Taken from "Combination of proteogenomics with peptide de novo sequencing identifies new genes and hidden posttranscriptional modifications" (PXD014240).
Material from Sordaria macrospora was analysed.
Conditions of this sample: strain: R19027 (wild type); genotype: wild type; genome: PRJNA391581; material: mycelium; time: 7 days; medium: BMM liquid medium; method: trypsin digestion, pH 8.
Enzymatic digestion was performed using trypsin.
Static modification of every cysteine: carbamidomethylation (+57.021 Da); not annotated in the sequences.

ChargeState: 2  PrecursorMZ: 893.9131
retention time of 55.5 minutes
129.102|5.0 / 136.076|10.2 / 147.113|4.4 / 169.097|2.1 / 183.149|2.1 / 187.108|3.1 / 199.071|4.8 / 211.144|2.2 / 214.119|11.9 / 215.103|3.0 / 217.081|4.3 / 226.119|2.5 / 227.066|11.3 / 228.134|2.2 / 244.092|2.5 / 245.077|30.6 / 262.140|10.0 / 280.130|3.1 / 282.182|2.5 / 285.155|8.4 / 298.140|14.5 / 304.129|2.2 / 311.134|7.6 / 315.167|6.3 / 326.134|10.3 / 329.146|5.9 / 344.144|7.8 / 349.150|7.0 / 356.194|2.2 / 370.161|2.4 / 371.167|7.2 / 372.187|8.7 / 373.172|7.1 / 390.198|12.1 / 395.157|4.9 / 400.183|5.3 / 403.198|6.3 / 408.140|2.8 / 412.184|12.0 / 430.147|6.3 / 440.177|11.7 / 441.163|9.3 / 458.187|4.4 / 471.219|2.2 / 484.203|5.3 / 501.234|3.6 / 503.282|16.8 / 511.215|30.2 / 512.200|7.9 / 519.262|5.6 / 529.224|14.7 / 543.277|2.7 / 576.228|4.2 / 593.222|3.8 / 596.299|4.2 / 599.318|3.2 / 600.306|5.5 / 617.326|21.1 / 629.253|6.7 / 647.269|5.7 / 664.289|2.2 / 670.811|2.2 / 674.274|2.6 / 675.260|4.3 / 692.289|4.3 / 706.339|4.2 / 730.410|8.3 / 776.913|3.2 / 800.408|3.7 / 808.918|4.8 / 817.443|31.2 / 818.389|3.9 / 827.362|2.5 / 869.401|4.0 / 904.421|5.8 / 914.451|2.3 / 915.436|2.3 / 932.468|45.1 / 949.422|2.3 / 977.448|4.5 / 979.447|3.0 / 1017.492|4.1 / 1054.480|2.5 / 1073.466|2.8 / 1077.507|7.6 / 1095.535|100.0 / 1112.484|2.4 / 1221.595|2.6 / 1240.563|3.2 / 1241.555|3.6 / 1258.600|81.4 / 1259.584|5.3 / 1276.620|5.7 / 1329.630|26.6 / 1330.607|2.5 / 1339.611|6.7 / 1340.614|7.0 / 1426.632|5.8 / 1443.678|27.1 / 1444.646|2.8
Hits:
1. EDVNAYYDSLNLQDK (secure, 99%)
Share of listed intensity explained: 74%; Source protein: PPG1 (ppg1, Q9P3Y6); Protein's organism: Sordaria macrospora; Precursor neutral mass: 1785.812 Da
Labelled peaks:
* 129.102 = y1-18
* 136.076 = Imm-Y
* 147.113 = y1
* 187.108 = internal DV-28
* 214.119 = internal VN
* 215.103 = internal DV
* 217.081 = a2
* 227.066 = b2-18
* 228.134 = internal LN
* 244.092 = internal QD
* 245.077 = b2
* 262.140 = y2
* 285.155 = internal VNA
* 315.167 = internal SLN
* 326.134 = b3-18
* 329.146 = internal DVN
* 344.144 = b3
* 349.150 = internal NAY
* 356.194 = internal NLQ
* 372.187 = y3-18
* 373.172 = y3-17
* 390.198 = y3
* 400.183 = internal DVNA
* 440.177 = b4-18
* 441.163 = b4-17
* 458.187 = b4
* 471.219 = internal NLQD
* 501.234 = a5
* 503.282 = y4
* 511.215 = b5-18
* 512.200 = b5-17
* 529.224 = b5
* 599.318 = y5-18
* 600.306 = y5-17
* 617.326 = y5
* 674.274 = b6-18
* 675.260 = b6-17
* 692.289 = b6
* 730.410 = y6
* 800.408 = y7-17
* 817.443 = y7
* 914.451 = y8-18
* 915.436 = y8-17
* 932.468 = y8
* 1095.535 = y9
* 1258.600 = y10
* 1329.630 = y11
* 1443.678 = y12